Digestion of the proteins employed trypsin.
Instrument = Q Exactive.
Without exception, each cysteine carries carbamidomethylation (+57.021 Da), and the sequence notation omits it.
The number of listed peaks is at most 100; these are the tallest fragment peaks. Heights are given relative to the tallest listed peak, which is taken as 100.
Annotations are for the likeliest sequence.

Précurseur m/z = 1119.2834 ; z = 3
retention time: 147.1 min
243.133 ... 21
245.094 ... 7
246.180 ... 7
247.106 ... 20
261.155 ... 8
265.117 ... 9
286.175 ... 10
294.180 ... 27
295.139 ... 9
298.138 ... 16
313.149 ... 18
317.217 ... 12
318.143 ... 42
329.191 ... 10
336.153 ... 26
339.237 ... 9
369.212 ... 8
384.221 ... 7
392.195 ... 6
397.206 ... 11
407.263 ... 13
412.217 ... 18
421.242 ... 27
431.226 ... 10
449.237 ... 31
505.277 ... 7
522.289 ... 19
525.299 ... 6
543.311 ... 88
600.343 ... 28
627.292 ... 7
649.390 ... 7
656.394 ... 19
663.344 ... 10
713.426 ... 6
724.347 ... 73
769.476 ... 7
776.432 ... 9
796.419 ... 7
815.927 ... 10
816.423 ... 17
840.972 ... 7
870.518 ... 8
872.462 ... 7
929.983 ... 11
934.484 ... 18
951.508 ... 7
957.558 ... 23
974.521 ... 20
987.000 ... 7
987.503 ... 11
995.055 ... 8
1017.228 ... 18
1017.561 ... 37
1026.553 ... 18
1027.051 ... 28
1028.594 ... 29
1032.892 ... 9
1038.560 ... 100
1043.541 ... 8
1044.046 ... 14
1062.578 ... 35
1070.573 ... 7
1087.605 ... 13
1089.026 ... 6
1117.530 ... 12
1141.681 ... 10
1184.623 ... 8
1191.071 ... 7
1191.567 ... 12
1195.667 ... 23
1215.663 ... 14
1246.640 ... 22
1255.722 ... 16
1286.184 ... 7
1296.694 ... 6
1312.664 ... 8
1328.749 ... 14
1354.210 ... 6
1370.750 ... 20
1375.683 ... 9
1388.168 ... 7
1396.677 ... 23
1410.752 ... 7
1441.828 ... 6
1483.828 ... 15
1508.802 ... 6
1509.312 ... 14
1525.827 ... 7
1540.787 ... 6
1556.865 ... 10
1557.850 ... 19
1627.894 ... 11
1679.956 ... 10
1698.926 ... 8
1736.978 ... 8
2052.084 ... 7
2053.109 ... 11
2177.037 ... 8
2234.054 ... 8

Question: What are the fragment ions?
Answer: 246.180 = y2 +VK; 317.217 = y3 +A; 543.311 = y5 +PE; 656.394 = y6 +L; 769.476 = y7 +L; 870.518 = y8 +T; 957.558 = y9 +S; 1028.594 = y10 +A; 1141.681 = y11 +L; 1255.722 = y12 +N; 1370.750 = y13 +D; 1483.828 = y14 +L; 1679.956 = y16 +PV; 1736.978 = y17 +G; 2052.084 = y20 +PM[Oxidation]A; 1026.553 = y20^2; 1195.667 = y23^2 +PLK; 1296.694 = y25^2 +SD; 1354.210 = y26^2 +D; 1410.752 = y27^2 +L; 1508.802 = y29^2 +PV; 1038.560 = y30^3 +P; 243.133 = b2 +LE; 649.390 = b6; 525.299 = y5-18; 294.180 = internal PPV; 298.138 = internal PEA; 339.237 = internal PLK; 397.206 = internal PEAV; 407.263 = internal PPVL; 522.289 = internal PPVLD; 627.292 = internal PVLDSD; 1027.051 = y20^2 isotope; 1509.312 = y29^2 isotope

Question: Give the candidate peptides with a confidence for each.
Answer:
1. LEPPVLDSDPLKPM[Oxidation]AGPVLDNLASTLLPEAVK (prob. 0.90)
Probable co-eluting peptide: YTAIIPTNVFGPYDNFNIENGHVLSALMNK/3 at m/z 1118.23, with 261.155 = y2; 265.117 = b2; 336.153 = b3; 392.195 = y3; 449.237 = b4; 505.277 = y4; 663.344 = y6; 776.432 = y7; 1312.664 = y12